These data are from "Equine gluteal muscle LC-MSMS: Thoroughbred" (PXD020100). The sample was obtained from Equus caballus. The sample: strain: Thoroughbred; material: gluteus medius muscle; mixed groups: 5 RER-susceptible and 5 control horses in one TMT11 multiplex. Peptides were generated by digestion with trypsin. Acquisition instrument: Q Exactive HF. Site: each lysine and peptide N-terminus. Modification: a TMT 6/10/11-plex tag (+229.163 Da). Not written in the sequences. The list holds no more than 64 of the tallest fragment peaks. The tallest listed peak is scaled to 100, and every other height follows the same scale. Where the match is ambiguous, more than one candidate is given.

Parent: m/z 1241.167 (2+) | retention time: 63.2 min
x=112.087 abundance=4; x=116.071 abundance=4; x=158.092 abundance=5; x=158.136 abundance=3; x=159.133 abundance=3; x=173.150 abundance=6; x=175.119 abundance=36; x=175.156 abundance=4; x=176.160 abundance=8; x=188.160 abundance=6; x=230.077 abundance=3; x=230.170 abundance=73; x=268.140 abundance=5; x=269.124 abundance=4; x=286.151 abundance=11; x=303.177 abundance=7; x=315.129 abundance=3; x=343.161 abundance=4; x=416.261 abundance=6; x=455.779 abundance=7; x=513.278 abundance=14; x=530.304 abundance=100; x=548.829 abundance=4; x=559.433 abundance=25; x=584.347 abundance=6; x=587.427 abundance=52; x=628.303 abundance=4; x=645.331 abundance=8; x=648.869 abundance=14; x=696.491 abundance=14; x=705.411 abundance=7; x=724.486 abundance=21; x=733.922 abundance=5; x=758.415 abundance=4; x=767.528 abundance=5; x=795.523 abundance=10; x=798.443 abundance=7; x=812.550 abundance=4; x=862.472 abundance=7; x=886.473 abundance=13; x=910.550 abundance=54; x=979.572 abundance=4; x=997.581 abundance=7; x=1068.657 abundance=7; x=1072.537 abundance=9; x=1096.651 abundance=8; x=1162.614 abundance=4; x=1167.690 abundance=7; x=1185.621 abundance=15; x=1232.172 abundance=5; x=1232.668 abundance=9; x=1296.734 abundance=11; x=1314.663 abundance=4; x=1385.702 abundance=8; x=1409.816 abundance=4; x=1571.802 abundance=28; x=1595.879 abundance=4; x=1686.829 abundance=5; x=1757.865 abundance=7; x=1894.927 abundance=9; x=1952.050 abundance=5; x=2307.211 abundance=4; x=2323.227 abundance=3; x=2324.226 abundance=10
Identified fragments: y1 175.119, y2 303.177, y3 416.261, y4 530.304, y5 645.331, y6 758.415, y7 886.473, y9 1072.537, y10 1185.621, y11 1314.663, y12 1385.702, y14 1571.802, y15 1686.829, y16 1757.865, y17 1894.927, b1 587.427, b2 724.486, b3 795.523, b4 910.550, b5 997.581, b6 1096.651, b7 1167.690, b8 1296.734, b9 1409.816, b9 2+ 705.411, b10 2+ 733.922, b11 1595.879, b11 2+ 798.443, b12 2+ 862.472, b14 1952.050, y1-NH3 158.092, y2-NH3 286.151, y4-NH3 513.278, y5-NH3 628.303, b5-H2O 979.572, a1 559.433, a2 696.491, a3 767.528, a6 1068.657, parent-H2O 2+ 1232.172, parent-NH3 2+ 1232.668, internal DN 230.077, internal GEQ 315.129, internal IDN 343.161, R-NH3 immonium 112.087, cleaved tag 230.170
Rank 1: KHADSVAELGEQIDNLQR
Probability correct: 99%
Alternative assignments: nothing close
Chemical formula: C100[13C]8H179N29[15N]2O35; Monoisotopic mass: 2480.3389 Da; Bond coverage: 17 of 17; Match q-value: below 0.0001; Residues whose order the peaks leave open: none